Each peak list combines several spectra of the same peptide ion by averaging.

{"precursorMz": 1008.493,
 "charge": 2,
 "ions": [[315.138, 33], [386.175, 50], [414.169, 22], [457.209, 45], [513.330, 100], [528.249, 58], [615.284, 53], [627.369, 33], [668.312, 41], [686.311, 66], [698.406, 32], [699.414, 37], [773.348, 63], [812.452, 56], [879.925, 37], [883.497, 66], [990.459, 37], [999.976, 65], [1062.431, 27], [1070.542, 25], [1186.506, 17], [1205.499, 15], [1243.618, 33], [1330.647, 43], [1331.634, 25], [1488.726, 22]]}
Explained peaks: 513.330 is y5 | 686.311 is b7 | 883.497 is y9 | 999.976 is precursor-NH3(2+) | 773.348 is b8 | 528.249 is b5 | 812.452 is y8 | 615.284 is b6 | 386.175 is b3 | 457.209 is b4 | 1330.647 is y14 | 668.312 is b7-H2O | 879.925 is y19(2+) | 1243.618 is y13 | 315.138 is WQ internal | 627.369 is y6 | 698.406 is y7 | 1062.431 is b11 | 1331.634 is y14 13C | 1488.726 is y16 | 1186.506 is b13-H2O
Sequence: AWQAASASSSDAANANPVVAK
Probability correct: 99%
Mods: none
Share of listed intensity explained: 88%
Order not shown by the fragments: A1-W2, S9-D11, P17-K21

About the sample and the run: The sample was prepared from Zea mays. The fragmentation method was CID.